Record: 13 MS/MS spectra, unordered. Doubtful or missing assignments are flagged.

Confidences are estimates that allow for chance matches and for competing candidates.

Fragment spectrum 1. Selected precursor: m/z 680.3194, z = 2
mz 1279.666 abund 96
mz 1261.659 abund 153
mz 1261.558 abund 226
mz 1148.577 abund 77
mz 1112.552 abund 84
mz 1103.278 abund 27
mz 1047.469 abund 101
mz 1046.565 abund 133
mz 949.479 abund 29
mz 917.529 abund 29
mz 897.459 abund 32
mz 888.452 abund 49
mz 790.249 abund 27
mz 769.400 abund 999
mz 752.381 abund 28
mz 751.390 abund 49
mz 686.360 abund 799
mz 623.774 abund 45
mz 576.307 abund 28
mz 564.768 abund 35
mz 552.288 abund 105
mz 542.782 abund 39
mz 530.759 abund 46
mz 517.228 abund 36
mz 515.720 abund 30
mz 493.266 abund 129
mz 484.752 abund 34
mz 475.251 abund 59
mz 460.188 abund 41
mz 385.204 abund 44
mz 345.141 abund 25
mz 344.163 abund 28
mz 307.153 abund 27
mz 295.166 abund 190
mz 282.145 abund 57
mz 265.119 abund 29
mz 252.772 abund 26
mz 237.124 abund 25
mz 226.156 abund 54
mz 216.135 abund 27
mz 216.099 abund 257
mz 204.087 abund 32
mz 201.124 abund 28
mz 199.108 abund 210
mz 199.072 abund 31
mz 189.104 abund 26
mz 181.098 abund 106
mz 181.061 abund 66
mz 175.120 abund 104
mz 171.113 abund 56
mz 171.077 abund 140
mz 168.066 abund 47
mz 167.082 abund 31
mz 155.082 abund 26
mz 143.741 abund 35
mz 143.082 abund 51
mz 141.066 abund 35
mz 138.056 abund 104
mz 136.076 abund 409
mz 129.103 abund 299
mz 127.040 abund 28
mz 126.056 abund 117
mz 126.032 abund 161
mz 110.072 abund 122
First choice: SQEGRKT[+79.9663]PTYL
Estimated confidence: confident
Fragment annotation: 136.076: immonium Y | 171.113: int(PT-CO) | 181.098: int(PT-H2O) | 199.072: b2-NH3 | 199.108: int(PT) | 216.099: b2 | 237.124: int(TY-CO) | 265.119: int(TY) | 295.166: y2 | 345.141: b3 | 385.204: b7-H3PO4++ | 493.266: y4 | 576.307: y5-H3PO4 | 686.360: b6 | 769.400: b7-H3PO4 | 917.529: y8-H3PO4 | 1046.565: y9-H3PO4 | 1047.469: b9-H2O

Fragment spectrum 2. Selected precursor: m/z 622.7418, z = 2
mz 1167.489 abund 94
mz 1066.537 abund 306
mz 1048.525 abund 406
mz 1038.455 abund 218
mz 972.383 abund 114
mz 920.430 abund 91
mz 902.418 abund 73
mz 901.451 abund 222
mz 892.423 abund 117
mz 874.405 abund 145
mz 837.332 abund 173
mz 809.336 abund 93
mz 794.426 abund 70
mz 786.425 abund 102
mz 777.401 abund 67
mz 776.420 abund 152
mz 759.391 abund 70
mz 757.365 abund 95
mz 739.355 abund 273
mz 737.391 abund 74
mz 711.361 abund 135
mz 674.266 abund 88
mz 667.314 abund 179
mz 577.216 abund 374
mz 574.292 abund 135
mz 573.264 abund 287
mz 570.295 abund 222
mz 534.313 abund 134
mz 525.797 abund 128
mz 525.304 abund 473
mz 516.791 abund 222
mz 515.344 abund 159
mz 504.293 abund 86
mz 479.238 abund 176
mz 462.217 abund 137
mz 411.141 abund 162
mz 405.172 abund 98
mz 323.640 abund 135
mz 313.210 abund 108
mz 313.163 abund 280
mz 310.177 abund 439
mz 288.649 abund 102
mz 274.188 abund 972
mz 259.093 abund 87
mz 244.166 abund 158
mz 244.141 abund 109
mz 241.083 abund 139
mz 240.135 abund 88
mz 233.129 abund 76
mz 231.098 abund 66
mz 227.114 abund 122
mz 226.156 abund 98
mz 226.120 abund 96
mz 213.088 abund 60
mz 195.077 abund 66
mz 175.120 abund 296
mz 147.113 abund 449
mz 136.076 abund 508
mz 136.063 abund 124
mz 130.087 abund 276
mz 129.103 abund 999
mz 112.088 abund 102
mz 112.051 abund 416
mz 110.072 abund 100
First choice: SRS[+79.9663]PS[+79.9663]PYYK
Estimated confidence: confident
Fragment annotation: 112.088: immonium R-NH3 | 129.103: y1-H2O | 130.087: y1-NH3 | 136.076: immonium Y | 147.113: y1 | 227.114: b2-NH3 | 244.141: b2 | 310.177: y2 | 313.163: b3-H3PO4 | 411.141: b3 | 570.295: y4 | 577.216: b5-H3PO4 | 674.266: b6-H3PO4 | 837.332: b7-H3PO4

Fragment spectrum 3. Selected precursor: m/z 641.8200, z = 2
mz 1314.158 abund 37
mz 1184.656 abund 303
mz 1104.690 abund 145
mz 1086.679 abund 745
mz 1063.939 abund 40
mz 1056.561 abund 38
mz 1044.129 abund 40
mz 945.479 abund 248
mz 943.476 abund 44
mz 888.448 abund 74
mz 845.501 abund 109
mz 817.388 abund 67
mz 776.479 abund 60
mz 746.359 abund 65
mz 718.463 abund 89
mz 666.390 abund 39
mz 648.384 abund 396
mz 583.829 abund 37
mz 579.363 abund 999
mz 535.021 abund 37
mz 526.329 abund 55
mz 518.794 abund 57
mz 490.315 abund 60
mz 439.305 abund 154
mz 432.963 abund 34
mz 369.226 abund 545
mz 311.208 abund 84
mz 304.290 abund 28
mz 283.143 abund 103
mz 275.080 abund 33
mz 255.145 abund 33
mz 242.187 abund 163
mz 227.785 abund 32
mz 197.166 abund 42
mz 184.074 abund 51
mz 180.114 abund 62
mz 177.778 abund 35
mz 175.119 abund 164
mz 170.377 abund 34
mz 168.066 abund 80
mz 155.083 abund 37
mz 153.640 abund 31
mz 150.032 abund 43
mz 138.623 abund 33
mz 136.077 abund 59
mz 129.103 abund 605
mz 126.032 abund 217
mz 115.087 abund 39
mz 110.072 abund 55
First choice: KLS[+79.9663]KS[+79.9663]PLPPR
Estimated confidence: confident
Fragment annotation: 175.119: y1 | 242.187: b2 | 255.145: y2-NH3 | 311.208: b3-H3PO4 | 369.226: y3 | 439.305: b4-H3PO4 | 579.363: y5 | 648.384: y6-H3PO4 | 746.359: y6 | 776.479: y7-H3PO4 | 943.476: y8-H3PO4 | 1056.561: y9-H3PO4

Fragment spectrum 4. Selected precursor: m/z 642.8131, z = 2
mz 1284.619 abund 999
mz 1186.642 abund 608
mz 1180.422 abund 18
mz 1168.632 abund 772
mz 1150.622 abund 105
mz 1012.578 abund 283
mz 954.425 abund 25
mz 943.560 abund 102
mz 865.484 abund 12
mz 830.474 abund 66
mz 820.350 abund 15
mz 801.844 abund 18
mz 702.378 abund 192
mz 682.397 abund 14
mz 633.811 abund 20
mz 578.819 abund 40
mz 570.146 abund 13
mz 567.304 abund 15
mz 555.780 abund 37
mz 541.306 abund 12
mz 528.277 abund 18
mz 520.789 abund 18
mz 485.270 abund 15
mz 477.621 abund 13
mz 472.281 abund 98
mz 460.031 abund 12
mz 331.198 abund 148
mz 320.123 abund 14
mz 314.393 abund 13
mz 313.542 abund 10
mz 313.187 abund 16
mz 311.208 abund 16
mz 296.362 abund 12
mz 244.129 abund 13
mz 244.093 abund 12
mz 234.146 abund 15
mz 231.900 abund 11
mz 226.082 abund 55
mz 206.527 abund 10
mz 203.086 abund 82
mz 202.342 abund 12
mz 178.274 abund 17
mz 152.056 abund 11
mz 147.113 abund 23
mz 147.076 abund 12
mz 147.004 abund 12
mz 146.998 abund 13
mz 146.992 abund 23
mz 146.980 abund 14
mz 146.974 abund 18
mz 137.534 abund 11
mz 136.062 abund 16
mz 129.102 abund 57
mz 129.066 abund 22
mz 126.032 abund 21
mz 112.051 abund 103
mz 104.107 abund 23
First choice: SSS[+79.9663]LKGSLNPSK
Estimated confidence: likely
Alternatives: S[+79.9663]SSLKGSLNPSK (unlikely)
The site of the modification is ambiguous.
Fragment annotation under the best match: 129.102: y1-H2O | 147.076: a2 | 147.113: y1 | 234.146: y2 | 244.093: b3-H3PO4 | 313.187: y3-H2O | 331.198: y3 | 472.281: y9++ | 485.270: b5-H3PO4 | 555.780: y10++ | 633.811: p-H2O++ | 702.378: y7 | 830.474: y8 | 943.560: y9 | 954.425: b9 | 1012.578: y10-H3PO4 | 1284.619: p

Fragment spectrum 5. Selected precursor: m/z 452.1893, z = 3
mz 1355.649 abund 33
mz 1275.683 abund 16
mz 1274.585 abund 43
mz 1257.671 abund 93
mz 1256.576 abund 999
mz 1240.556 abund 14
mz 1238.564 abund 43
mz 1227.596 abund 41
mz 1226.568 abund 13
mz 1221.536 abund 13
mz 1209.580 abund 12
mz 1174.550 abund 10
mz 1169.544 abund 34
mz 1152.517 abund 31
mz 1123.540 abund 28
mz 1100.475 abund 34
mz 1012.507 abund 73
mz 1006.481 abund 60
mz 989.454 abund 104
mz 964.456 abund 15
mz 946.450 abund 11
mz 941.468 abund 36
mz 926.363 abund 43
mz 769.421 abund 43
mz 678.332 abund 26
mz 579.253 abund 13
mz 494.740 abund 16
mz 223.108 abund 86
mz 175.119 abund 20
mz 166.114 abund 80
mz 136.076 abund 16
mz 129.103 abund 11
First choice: SYGRDS[+79.9663]YDRR
Estimated confidence: confident
Fragment annotation: 136.076: immonium Y | 166.114: y2++ | 175.119: y1 | 223.108: a2 | 579.253: b5 | 678.332: y5-H3PO4 | 926.363: b8-H3PO4 | 1006.481: y8-H3PO4 | 1169.544: y9-H3PO4

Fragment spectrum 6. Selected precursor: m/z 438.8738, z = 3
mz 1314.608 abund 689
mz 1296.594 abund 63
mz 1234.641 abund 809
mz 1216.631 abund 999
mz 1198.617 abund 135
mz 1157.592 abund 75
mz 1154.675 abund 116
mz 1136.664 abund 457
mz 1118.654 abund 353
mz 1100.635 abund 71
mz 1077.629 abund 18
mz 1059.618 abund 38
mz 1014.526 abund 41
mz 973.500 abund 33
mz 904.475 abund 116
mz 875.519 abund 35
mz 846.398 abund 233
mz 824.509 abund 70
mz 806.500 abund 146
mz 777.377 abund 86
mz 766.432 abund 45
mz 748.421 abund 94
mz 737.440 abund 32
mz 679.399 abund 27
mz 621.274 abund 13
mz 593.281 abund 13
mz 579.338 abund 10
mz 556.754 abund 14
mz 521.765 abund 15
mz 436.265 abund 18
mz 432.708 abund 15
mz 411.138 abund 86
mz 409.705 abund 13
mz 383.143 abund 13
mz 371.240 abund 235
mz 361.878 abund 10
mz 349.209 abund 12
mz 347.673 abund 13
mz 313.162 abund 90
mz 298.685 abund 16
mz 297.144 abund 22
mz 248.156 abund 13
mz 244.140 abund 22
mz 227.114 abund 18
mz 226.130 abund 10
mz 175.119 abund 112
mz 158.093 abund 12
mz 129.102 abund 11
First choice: SRS[+79.9663]PIRS[+79.9663]PVR
Estimated confidence: confident
Fragment annotation: 158.093: y1-NH3 | 175.119: y1 | 226.130: b2-H2O | 227.114: b2-NH3 | 244.140: b2 | 298.685: y5-H3PO4++ | 313.162: b3-H3PO4 | 347.673: y5++ | 371.240: y3 | 383.143: a3 | 411.138: b3 | 521.765: b9-H3PO4++ | 593.281: a5 | 621.274: b5 | 679.399: b6-H3PO4 | 777.377: b6 | 806.500: y7-H3PO4 | 846.398: b7-H3PO4 | 904.475: y7 | 973.500: y8-H3PO4 | 1314.608: p

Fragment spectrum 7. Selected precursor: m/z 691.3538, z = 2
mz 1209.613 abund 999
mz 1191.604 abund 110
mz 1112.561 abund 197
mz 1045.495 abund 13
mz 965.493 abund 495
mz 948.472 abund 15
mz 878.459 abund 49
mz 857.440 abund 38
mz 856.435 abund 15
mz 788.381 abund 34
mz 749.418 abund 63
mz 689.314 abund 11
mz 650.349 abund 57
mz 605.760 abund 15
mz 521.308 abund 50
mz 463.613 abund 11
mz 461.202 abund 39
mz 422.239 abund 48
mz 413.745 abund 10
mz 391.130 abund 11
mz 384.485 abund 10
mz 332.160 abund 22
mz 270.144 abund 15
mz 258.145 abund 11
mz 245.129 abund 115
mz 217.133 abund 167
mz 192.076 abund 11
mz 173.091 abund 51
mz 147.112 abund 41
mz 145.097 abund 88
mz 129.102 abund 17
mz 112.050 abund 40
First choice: TAPFSEVEVFQK
Estimated confidence: confident
Fragment annotation: 129.102: y1-H2O | 145.097: a2 | 147.112: y1 | 173.091: b2 | 217.133: int(PF-CO) | 245.129: int(PF) | 258.145: y2-NH3 | 270.144: b3 | 332.160: int(PFS) | 422.239: y3 | 461.202: int(PFSE) | 521.308: y4 | 650.349: y5 | 689.314: int(PFSEVE) | 749.418: y6 | 878.459: y7 | 948.472: y8-NH3 | 965.493: y8 | 1112.561: y9 | 1191.604: y10-H2O | 1209.613: y10

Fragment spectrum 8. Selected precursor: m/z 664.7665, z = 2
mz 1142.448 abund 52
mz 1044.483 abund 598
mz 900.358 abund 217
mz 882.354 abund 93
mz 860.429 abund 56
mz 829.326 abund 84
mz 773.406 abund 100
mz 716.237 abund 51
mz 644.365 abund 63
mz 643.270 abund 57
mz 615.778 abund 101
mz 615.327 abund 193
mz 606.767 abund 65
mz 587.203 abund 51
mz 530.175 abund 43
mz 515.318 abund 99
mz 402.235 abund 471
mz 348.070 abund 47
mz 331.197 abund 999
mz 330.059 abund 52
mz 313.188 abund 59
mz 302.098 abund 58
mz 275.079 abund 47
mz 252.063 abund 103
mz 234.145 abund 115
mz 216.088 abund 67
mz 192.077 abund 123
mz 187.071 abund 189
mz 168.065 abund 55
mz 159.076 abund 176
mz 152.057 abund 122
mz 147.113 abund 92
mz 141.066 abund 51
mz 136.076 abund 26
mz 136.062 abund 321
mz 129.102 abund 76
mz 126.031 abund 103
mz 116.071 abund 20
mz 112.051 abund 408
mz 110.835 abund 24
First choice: GEDS[+79.9663]SEELAPSK
Estimated confidence: probable
Alternatives: GEDSS[+79.9663]EELAPSK (unlikely)
The site of the modification is ambiguous.
Fragment annotation under the best match: 129.102: y1-H2O | 147.113: y1 | 159.076: a2 | 187.071: b2 | 234.145: y2 | 302.098: b3 | 313.188: y3-H2O | 331.197: y3 | 402.235: y4 | 515.318: y5 | 587.203: b6-H3PO4 | 615.778: p-H3PO4++ | 644.365: y6 | 716.237: b7-H3PO4 | 773.406: y7 | 829.326: b8-H3PO4 | 860.429: y8 | 900.358: b9-H3PO4 | 1044.483: y10-H3PO4 | 1142.448: y10

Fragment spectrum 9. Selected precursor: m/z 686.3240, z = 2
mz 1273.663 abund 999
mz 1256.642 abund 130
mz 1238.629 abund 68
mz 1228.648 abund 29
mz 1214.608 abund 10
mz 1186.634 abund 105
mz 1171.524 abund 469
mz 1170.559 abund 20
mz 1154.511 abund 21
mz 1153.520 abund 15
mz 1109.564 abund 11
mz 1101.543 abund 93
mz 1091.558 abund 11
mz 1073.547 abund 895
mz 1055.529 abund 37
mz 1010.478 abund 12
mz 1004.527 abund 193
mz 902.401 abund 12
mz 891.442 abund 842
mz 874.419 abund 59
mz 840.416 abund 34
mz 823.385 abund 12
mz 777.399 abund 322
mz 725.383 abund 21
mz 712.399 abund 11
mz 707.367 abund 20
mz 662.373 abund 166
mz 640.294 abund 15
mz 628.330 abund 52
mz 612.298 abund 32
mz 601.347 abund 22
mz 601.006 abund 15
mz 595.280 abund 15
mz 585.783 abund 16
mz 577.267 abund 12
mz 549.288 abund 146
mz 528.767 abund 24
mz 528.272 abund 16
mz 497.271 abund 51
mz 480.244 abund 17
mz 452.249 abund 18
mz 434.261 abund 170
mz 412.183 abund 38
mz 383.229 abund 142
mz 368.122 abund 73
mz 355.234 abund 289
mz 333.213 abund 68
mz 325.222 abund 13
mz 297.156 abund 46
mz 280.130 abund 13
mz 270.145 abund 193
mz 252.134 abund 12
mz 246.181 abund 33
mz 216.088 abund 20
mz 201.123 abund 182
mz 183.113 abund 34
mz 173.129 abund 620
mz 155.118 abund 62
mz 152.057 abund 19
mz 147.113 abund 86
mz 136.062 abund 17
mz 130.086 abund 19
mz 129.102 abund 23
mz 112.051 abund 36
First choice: SIS[+79.9663]LNDLDTSVK
Estimated confidence: confident
Fragment annotation: 129.102: y1-H2O | 130.086: y1-NH3 | 147.113: y1 | 173.129: a2 | 183.113: b2-H2O | 201.123: b2 | 246.181: y2 | 270.145: b3-H3PO4 | 333.213: y3 | 368.122: b3 | 383.229: b4-H3PO4 | 434.261: y4 | 497.271: b5-H3PO4 | 549.288: y5 | 612.298: b6-H3PO4 | 662.373: y6 | 725.383: b7-H3PO4 | 777.399: y7 | 840.416: b8-H3PO4 | 874.419: y8-NH3 | 891.442: y8 | 1004.527: y9 | 1073.547: y10-H3PO4 | 1153.520: y10-H2O | 1171.524: y10 | 1186.634: y11-H3PO4

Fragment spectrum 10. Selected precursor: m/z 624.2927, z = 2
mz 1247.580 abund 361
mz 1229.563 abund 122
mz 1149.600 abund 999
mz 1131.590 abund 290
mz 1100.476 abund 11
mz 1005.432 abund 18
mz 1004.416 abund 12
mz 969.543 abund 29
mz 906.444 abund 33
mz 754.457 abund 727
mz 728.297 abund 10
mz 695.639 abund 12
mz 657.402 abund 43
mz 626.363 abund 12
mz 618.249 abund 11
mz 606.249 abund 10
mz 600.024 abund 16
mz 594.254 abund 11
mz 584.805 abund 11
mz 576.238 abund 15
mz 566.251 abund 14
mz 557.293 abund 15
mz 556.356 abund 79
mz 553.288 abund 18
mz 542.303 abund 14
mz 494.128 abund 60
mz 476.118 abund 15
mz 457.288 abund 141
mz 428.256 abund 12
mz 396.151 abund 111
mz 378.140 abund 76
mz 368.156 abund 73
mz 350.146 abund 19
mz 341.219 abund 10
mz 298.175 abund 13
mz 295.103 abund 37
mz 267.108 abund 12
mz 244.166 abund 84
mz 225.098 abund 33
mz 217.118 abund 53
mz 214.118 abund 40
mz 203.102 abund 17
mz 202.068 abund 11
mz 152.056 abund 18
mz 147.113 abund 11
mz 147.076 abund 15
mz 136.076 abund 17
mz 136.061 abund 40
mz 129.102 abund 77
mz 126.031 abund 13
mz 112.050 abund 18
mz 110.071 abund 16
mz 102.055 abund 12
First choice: [-17.0265]-QS[+79.9663]GGTPTVGRPK
Estimated confidence: confident
Fragment annotation: 129.102: y1-H2O | 147.113: y1 | 244.166: y2 | 295.103: b4-H3PO4 | 298.175: int(PTV) | 396.151: b5-H3PO4 | 428.256: y8++ | 457.288: y4 | 476.118: b5-H2O | 494.128: b5 | 556.356: y5 | 594.254: b7-H3PO4 | 657.402: y6 | 754.457: y7 | 906.444: b10-H3PO4 | 969.543: y10 | 1004.416: b10 | 1247.580: p

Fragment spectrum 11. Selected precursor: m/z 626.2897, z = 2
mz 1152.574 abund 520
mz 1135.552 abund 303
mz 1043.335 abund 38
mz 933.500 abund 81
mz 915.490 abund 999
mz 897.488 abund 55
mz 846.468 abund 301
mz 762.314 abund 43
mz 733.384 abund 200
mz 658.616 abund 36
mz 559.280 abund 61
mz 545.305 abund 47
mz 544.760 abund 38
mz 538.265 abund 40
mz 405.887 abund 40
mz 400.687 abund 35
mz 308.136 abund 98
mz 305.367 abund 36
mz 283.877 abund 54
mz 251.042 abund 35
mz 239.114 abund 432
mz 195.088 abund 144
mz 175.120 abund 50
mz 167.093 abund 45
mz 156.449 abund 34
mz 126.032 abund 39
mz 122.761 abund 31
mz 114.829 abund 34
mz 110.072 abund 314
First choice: THS[+79.9663]LSTIQER
Estimated confidence: confident
Fragment annotation: 110.072: immonium H | 175.120: y1 | 239.114: b2 | 308.136: b3-H3PO4 | 545.305: y4 | 733.384: y6 | 846.468: y7 | 915.490: y8-H3PO4

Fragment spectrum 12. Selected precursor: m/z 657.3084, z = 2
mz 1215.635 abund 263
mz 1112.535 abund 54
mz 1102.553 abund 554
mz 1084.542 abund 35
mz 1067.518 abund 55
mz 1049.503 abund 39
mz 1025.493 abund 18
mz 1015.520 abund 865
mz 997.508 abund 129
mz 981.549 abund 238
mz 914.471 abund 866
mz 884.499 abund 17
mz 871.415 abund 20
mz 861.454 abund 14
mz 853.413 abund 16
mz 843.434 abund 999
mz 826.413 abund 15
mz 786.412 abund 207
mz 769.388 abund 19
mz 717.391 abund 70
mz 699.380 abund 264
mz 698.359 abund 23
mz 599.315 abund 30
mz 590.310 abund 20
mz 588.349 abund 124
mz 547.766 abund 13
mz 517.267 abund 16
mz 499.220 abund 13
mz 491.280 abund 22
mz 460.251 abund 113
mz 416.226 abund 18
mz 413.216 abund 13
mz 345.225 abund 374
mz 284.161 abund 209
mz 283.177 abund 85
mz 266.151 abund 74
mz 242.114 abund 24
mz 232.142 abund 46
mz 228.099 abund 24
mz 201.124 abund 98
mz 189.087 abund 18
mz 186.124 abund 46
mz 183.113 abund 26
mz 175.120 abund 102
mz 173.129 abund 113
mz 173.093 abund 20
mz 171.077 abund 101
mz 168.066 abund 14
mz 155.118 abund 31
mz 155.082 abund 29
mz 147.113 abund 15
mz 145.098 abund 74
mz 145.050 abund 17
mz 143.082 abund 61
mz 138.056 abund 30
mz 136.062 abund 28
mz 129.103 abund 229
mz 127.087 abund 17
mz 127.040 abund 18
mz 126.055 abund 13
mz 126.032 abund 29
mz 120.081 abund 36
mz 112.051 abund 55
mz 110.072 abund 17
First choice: LSTAGS[+79.9663]EKDLGR
Estimated confidence: confident
Fragment annotation: 145.098: int(TA-CO) | 155.082: int(TA-H2O) | 171.077: int(ST-H2O) | 173.093: int(TA) | 173.129: a2 | 175.120: y1 | 183.113: b2-H2O | 189.087: int(ST) | 201.124: b2 | 232.142: y2 | 284.161: b3-H2O | 345.225: y3 | 460.251: y4 | 588.349: y5 | 699.380: y6-H2O | 717.391: y6 | 786.412: y7-H3PO4 | 843.434: y8-H3PO4 | 871.415: b9-H3PO4 | 914.471: y9-H3PO4 | 1015.520: y10-H3PO4 | 1102.553: y11-H3PO4

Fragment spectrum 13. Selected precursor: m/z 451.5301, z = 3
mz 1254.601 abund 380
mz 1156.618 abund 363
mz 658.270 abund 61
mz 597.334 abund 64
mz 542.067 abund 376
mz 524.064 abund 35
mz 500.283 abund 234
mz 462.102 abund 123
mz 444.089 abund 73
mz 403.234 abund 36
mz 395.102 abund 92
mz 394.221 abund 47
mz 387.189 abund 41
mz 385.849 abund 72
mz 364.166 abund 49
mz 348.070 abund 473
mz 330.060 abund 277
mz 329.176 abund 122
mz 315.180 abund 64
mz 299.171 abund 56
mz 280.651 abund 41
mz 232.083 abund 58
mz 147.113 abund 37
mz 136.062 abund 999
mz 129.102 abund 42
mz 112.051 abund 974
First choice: GPRT[+79.9663]PS[+79.9663]PPANAK
Estimated confidence: probable
Fragment annotation: 129.102: y1-H2O | 147.113: y1 | 299.171: y6++ | 394.221: b4-H3PO4 | 403.234: y4 | 500.283: y5 | 597.334: y6 | 658.270: b6-H3PO4

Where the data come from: Sample origin: Exaiptasia diaphana. Proteins were proteolysed with trypsin. Multiply charged fragments may be listed at their singly charged m/z, since the data were charge-deconvoluted.